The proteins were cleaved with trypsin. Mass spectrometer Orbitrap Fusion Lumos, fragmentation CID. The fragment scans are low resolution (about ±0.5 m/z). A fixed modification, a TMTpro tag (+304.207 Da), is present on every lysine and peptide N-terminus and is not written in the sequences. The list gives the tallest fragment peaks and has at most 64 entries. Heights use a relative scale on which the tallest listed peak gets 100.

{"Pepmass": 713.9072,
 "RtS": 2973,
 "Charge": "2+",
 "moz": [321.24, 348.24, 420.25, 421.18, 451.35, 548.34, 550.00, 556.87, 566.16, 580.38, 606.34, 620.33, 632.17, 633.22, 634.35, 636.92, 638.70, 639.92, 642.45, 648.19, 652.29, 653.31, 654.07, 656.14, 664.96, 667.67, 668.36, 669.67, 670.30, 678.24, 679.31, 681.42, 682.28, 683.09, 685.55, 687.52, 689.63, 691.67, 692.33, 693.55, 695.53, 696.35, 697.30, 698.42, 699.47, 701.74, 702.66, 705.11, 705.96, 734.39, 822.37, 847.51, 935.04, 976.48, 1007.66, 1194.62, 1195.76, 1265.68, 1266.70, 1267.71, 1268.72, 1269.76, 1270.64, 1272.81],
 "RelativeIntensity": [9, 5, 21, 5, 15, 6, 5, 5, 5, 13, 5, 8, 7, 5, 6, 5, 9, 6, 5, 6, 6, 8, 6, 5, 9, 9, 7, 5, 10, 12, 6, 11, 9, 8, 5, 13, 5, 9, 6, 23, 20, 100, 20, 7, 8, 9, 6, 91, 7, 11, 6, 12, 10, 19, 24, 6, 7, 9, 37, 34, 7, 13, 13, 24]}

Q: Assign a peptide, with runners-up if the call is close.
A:
1) DNAELEK	95%

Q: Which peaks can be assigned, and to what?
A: 420.25 = b1; 421.18 = b1 isotope; 451.35 = y1; 580.38 = y2; 693.55 = y3; 705.11 = precursor-H2O++; 734.39 = b4; 847.51 = b5; 976.48 = b6; 1007.66 = y6

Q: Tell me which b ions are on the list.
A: b1, b4, b5 and b6.

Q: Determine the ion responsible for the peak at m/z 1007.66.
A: The ion y6 gives the peak at m/z 1007.66; it corresponds to the last 6 residues (NAELEK), charge 1+.

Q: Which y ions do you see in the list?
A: y1, y2, y3 and y6.